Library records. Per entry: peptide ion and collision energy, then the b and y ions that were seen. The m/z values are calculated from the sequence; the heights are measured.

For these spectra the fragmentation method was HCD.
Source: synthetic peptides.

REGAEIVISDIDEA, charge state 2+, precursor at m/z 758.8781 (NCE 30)
219.098	110	y2
334.124	200	y3
378.206	170	b7++
434.748	190	b8++
447.209	50	y4
478.264	60	b9++
535.777	100	b10++
543.252	150	b5
562.235	10	y5
592.320	20	b11++
649.268	50	y6
649.833	40	b12++
656.336	370	b6
714.354	20	b13++
755.405	999	b7
762.352	50	y7
861.420	10	y8
868.489	869	b8
955.521	190	b9
1070.548	879	b10
1183.632	270	b11
1298.659	340	b12

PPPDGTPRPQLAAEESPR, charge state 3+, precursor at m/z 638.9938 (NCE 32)
195.113	85	b2
359.204	51	y3
407.193	17	b4
488.246	34	y4
675.860	85	y12++
688.326	34	y6
726.384	17	y13++
754.894	322	y14++
759.363	34	y7
812.408	186	y15++
860.934	999	y16++
909.461	237	y17++

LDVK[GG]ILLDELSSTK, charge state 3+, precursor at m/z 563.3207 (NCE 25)
147.113	90	y1
229.118	280	b2
335.193	100	y3
342.208	130	b5++
398.750	150	b6++
422.225	400	y4
446.735	100	y8++
455.292	170	b7++
535.309	529	y5
570.325	110	b4
577.327	80	b9++
664.351	280	y6
680.888	290	y11++
683.409	340	b5
730.422	450	y12++
779.378	999	y7
787.935	220	y13++
796.493	589	b6
892.462	559	y8
1005.546	110	y9
1118.630	80	y10
1153.646	80	b9

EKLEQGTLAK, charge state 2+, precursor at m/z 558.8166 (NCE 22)
147.113	190	y1
218.150	110	y2
258.145	190	b2
331.234	60	y3
371.229	270	b3
430.248	20	y8++
432.282	20	y4
485.764	20	b9++
489.303	230	y5
494.295	360	y9++
500.271	130	b4
617.362	320	y6
628.330	60	b5
746.404	440	y7
786.399	20	b7
859.488	999	y8
899.483	50	b8
970.520	130	b9

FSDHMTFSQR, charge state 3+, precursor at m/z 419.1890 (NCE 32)
175.119	280	y1
235.108	30	b2
244.100	20	b4++
303.178	110	y2
390.210	529	y3
453.716	370	y7++
487.194	110	b4
511.230	60	y8++
537.278	480	y4
554.746	160	y9++
618.234	40	b5
638.326	999	y5
719.282	40	b6
769.366	819	y6
906.425	50	y7

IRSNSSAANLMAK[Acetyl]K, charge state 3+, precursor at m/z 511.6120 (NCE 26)
147.113	150	y1
260.152	20	y4++
279.653	10	b5++
316.694	20	y5++
317.218	140	y2
323.169	70	b6++
358.688	70	b7++
373.715	60	y6++
388.255	539	y3
394.206	70	b8++
409.234	20	y7++
451.228	130	b9++
471.267	50	b4
507.770	250	b10++
519.296	999	y4
558.299	110	b5
573.290	410	b11++
632.380	360	y5
645.331	260	b6
716.369	559	b7
746.423	450	y6
787.406	340	b8
817.460	180	y7
888.497	60	y8
901.449	500	b9
1014.533	60	b10
1145.573	20	b11
1216.610	20	b12

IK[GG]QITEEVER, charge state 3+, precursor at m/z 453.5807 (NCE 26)
175.119	220	y1
304.162	230	y2
349.713	320	b5++
356.229	80	b2
381.685	40	y6++
403.230	509	y3
414.235	100	b6++
484.288	330	b3
532.273	749	y4
597.372	460	b4
661.315	999	y5
698.420	150	b5
762.363	310	y6
827.462	120	b6
956.505	30	b7

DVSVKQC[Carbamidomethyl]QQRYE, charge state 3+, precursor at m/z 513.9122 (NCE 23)
148.060	20	y1
215.103	160	b2
302.135	20	b3
570.267	80	y8++
595.283	20	y4
619.801	70	y9++
663.317	999	y10++